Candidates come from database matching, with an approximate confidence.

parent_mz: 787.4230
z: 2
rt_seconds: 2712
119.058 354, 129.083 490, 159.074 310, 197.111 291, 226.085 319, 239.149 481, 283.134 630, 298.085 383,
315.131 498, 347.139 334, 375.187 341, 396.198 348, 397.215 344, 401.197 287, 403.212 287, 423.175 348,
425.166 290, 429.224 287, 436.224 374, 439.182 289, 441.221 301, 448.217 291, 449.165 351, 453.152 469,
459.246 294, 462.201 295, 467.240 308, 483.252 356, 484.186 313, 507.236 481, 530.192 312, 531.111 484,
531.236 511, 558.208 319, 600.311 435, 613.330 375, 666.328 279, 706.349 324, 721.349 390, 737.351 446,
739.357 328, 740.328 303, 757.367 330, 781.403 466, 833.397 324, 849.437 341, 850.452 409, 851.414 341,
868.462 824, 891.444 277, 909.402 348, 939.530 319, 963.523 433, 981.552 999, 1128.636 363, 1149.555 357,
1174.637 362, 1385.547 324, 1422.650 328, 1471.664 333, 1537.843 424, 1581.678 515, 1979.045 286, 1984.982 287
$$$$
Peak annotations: 375.187 is y3 +QDL | 706.349 is y6 +IFA | 963.523 is y9 +GLS | 483.252 is b5 | 781.403 is b8 +QGL | 868.462 is b9 +S | 981.552 is b10 +I | 1128.636 is b11 +F | 850.452 is b9-18 | 851.414 is b9-17 | 315.131 is int(AQD) | 462.201 is int(FAQD)
Call: SPGQLQGLSIFAQDL
ID confidence: high, 99%
Next best: none found
PTMs: none; Chemical formula: C70H112N18O23; Precursor error: +10.6 ppm; Intensity explained: 23%; Source protein: Toll-like receptor 9 (TLR9, Q9NR96); Precursor neutral mass: 1572.831 Da; Order not shown by the fragments: S1-L5, G7-L8, Q13-L15

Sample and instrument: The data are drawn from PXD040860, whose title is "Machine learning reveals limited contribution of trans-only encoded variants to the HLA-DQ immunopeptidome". Organism of origin: Homo sapiens. Sample conditions: run type: fraction series; strain: IHW09013; material: HLA-homozygous B lymphoblastoid cells; medium: RPMI with 15% fetal bovine serum and sodium pyruvate; extract: HLA-DQ-bound peptides (SPVL3 antibody affinity eluate); fraction: RP-HPLC fraction 26. Undigested sample; no protease applied. Source instrument: TripleTOF 5600.